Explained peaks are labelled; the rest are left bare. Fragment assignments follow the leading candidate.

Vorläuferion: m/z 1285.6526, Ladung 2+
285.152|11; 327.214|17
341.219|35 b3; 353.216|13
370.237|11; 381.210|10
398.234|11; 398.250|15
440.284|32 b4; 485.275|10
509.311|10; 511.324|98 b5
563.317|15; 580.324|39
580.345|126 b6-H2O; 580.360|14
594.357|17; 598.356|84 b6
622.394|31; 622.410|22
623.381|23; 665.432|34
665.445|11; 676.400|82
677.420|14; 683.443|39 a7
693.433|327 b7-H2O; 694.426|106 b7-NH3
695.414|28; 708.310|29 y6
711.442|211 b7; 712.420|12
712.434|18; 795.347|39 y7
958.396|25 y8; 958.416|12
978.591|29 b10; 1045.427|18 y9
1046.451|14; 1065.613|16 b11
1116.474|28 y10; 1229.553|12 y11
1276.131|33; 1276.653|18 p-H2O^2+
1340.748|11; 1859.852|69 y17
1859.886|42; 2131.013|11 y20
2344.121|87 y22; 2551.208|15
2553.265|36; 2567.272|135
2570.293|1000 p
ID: IINVASIPGLSFQ(+0.98)LASYSSNNSMR - 95%
Elemental formula: C112H180N30O37S
Calculated mass: 2569.2846 Da
Mass error: +2.3 ppm
Neutral mass: 2569.291 Da
Residues the ladder does not order: P8-L10, F12-Q13, S19-R24

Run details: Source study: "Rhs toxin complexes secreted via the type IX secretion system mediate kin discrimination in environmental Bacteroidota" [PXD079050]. The origin of the sample is Chryseobacterium nematophagum. Recorded for this sample: material: culture supernatant (secreted proteins); genotype: wild type; time: overnight culture; extract: TCA precipitation. The digesting enzyme was trypsin. Acquisition was done on timsTOF HT.